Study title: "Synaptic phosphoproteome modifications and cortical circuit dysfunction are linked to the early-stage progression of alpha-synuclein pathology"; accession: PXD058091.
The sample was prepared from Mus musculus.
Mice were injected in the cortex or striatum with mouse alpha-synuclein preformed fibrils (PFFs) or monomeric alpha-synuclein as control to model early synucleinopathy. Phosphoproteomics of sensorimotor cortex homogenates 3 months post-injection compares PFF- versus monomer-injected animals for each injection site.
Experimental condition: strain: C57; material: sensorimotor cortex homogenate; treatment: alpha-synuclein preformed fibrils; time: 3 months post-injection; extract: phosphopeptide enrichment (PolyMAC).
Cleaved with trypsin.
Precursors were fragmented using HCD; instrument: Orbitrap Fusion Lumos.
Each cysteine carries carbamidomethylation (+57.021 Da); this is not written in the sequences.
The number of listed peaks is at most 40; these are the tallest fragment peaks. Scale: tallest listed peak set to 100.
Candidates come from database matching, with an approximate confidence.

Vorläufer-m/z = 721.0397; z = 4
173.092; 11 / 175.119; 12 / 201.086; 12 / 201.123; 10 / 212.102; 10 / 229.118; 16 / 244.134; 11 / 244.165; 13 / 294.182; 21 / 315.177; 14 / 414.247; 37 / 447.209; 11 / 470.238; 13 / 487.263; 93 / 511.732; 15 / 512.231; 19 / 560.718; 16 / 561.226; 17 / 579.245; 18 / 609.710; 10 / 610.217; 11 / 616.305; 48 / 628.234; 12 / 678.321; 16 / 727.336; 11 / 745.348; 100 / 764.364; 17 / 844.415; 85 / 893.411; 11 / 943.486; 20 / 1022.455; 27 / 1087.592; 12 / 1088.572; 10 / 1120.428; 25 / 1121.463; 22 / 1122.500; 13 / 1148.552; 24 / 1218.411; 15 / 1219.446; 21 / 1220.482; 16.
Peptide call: GAAEEADS[Phospho]EDS[Phospho]DAEEKPVKQEDFPK, 60%
Annotated peaks: 244.165: y2+; 745.348: y6-H2O+; 1087.592: y9+